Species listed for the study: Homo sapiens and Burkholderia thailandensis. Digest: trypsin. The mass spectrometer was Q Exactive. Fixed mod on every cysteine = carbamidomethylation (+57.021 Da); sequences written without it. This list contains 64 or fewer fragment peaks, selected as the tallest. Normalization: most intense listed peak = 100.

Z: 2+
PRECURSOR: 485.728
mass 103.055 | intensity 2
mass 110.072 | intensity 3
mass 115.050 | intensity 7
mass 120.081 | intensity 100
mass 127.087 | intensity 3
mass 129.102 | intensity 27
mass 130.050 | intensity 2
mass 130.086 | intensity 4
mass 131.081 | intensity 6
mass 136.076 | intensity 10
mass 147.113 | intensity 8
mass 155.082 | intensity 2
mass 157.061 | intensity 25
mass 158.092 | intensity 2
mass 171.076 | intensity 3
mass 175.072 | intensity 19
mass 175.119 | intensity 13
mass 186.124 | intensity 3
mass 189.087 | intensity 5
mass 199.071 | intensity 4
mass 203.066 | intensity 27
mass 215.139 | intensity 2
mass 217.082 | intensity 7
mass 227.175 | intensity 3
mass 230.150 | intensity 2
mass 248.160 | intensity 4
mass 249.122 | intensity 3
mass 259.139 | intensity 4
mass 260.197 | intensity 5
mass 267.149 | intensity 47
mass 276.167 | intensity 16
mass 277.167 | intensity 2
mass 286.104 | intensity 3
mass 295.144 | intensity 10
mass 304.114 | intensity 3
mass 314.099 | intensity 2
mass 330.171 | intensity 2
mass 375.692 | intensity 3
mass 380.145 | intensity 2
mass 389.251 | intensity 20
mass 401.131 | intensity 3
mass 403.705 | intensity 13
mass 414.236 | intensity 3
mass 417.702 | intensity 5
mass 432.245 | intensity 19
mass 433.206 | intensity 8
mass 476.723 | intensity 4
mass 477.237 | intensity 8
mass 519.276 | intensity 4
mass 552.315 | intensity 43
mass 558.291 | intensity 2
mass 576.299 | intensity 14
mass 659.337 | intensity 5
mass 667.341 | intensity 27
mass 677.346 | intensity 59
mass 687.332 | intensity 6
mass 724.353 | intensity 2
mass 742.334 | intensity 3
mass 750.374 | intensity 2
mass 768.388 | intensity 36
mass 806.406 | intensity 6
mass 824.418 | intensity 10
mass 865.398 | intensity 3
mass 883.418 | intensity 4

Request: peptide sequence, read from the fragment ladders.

With m/z 485.728 and charge 2+, the precursor has a neutral mass of 969.441 Da.

y ladder, starting at 19.018 for water plus a proton, read from the C-terminus:
y1 175.119: +156.101 = R
y2 276.167: +101.048 = T
y3 389.251: +113.084 = L/I
y4 552.315: +163.064 = Y
y5 667.341: +115.026 = D
y6 768.388: +101.047 = T
y7 883.418: +115.030 = D
What is left from the last y ion to MH+: 87.03 = S

b ions, from the N-terminus, starting at a proton (1.007):
b2 203.066: +202.059 = a gap that could be A + M, or D + S
b3 304.114: +101.048 = T

The matching peptide is SDTDYLTR; 969.440 Da is its calculated mass. These steps cannot tell L from I.

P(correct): 0.99
Identified fragments:
136.076 immonium Y
158.092 y1-NH3
175.072 a2
175.119 y1
203.066 b2
259.139 y2-NH3
276.167 y2
286.104 b3-H2O
304.114 b3
375.692 y6-H2O 2+
380.145 int TDY
389.251 y3
401.131 b4-H2O
433.206 y7-H2O 2+
476.723 parent-H2O 2+
552.315 y4
667.341 y5
750.374 y6-H2O
768.388 y6
865.398 y7-H2O
883.418 y7